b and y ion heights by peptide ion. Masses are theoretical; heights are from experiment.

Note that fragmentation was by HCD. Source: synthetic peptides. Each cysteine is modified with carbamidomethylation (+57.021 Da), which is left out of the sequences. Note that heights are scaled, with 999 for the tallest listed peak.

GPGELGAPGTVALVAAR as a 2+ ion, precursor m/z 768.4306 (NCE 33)
155.081=86 b2
175.119=28 y1
212.103=70 b3
246.156=14 y2
317.193=37 y3
341.146=141 b4
416.262=22 y4
454.230=66 b5
477.790=28 y10^2
511.251=34 b6
513.309=5 y11^2
529.346=11 y5
582.288=75 b7
600.383=37 y6
699.451=20 y7
739.920=7 y16^2
800.499=20 y8
857.520=40 y9
954.573=999 y10
1025.610=125 y11
1082.632=470 y12
1195.716=178 y13
1219.668=4 b14
1324.758=9 y14
1381.780=38 y15

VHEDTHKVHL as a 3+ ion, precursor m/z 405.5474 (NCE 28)
132.102=345 y1
237.135=865 b2
269.161=477 y2
317.195=219 y5^2
367.719=742 y6^2
368.229=444 y3
424.206=523 b7^2
489.754=626 y8^2
496.324=566 y4
542.270=341 b9^2
558.283=999 y9^2
946.474=165 b8

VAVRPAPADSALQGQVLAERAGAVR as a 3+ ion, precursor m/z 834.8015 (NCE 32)
171.113=153 b2
175.119=510 y1
270.181=47 b3
315.196=289 y6^2
402.246=66 y4
415.236=39 y8^2
426.282=496 b4
439.248=45 b9^2
471.778=28 y9^2
473.283=93 y5
482.764=128 b10^2
518.283=97 b11^2
574.825=41 b12^2
594.372=52 b6
613.852=56 y12^2
638.854=49 b13^2
667.365=56 b14^2
677.881=68 y13^2
731.394=63 b15^2
734.423=60 y14^2
762.462=34 b8
769.942=37 y15^2
780.928=80 b16^2
813.458=999 y16^2
829.464=559 y8
870.971=60 y17^2
877.489=532 b9
955.016=237 y19^2
964.521=49 b10
990.535=42 y20^2
1015.561=43 b20^2
1035.558=218 b11
1039.061=820 y21^2
1115.109=37 b23^2
1148.642=136 b12
1164.643=183 b24^2
1276.701=50 b13
1333.722=40 b14
1461.781=28 b15

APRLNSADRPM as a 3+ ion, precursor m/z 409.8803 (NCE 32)
150.058=136 y1
247.111=268 y2
325.198=166 b3
403.212=357 y3
518.239=958 y4
530.272=266 y9^2
552.325=193 b5
578.798=999 y10^2
589.276=334 y5
639.357=189 b6
676.308=190 y6

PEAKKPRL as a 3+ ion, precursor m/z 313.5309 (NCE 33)
193.132=52 y3^2
227.103=189 b2
288.203=96 y2
298.140=69 b3
321.227=25 y5^2
356.745=16 y6^2
385.256=999 y3
421.266=16 y7^2
513.351=300 y4
641.446=82 y5
712.483=22 y6

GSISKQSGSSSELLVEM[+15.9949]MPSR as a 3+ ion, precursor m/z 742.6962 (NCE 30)
175.119=82 y1
258.145=55 b3
345.177=66 b4
359.204=381 y3
490.244=285 y4
568.265=254 b12^2
601.330=55 b6
624.807=144 b13^2
637.280=341 y5
681.349=55 b14^2
766.322=926 y6
832.416=69 b9
865.391=999 y7
919.448=54 b10
978.475=548 y8
1091.559=138 y9
1135.523=402 b12
1248.607=207 b13
1361.691=62 b14

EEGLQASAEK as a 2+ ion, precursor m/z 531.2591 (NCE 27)
147.113=183 y1
259.092=183 b2
276.155=127 y2
316.114=76 b3
317.164=74 y6^2
347.193=171 y3
373.706=64 y7^2
402.217=41 y8^2
429.198=28 b4
434.225=486 y4
466.738=14 y9^2
505.262=999 y5
633.320=721 y6
746.404=68 y7
803.426=562 y8
932.468=34 y9

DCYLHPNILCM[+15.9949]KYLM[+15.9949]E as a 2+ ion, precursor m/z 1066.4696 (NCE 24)
276.065=79 b2
295.096=160 y2
408.180=172 y3
439.128=238 b3
552.212=130 b4
571.243=142 y4
689.271=999 b5
699.338=72 y5
722.338=35 y11^2
781.352=34 b12^2
786.324=23 b6
790.867=270 y12^2
846.374=47 y6
847.409=65 y13^2
862.883=219 b13^2
900.367=44 b7
919.425=333 b14^2
928.941=107 y14^2
992.943=275 b15^2
1006.404=98 y7
1008.956=225 y15^2
1013.451=169 b8
1119.488=74 y8
1126.535=226 b9
1286.566=69 b10
1346.615=25 y10
1433.601=65 b11
1443.668=647 y11
1561.696=112 b12
1580.727=89 y12
1693.811=20 y13
1724.759=45 b13
1837.843=15 b14

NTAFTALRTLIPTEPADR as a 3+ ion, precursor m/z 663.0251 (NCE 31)
175.119=214 y1
181.095=21 y3^2
216.098=539 b2
287.135=109 b3
393.193=497 y7^2
458.236=291 y4
488.764=77 b9^2
587.278=106 y5
634.852=118 y11^2
688.326=147 y6
691.394=128 y12^2
719.372=34 b7
726.912=146 y13^2
777.436=316 y14^2
785.379=999 y7
850.970=663 y15^2
875.473=52 b8
886.489=661 y16^2
898.463=106 y8
937.013=48 y17^2
976.521=102 b9
1089.605=131 b10
1202.689=197 b11

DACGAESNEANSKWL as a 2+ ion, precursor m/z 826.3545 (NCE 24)
132.102=28 y1
187.071=145 b2
318.181=999 y2
347.102=573 b3
404.123=272 b4
446.276=330 y3
475.161=552 b5
533.308=410 y4
604.203=350 b6
647.351=358 y5
653.307=36 y12^2
667.768=264 b13^2
691.235=140 b7
718.388=313 y6
733.322=769 y13^2
760.807=308 b14^2
768.841=28 y14^2
805.278=61 b8
847.431=166 y7
934.321=293 b9
961.474=202 y8
1005.358=186 b10
1048.506=585 y9
1119.401=98 b11
1177.548=420 y10
1206.433=173 b12
1248.585=139 y11
1305.607=346 y12
1334.528=167 b13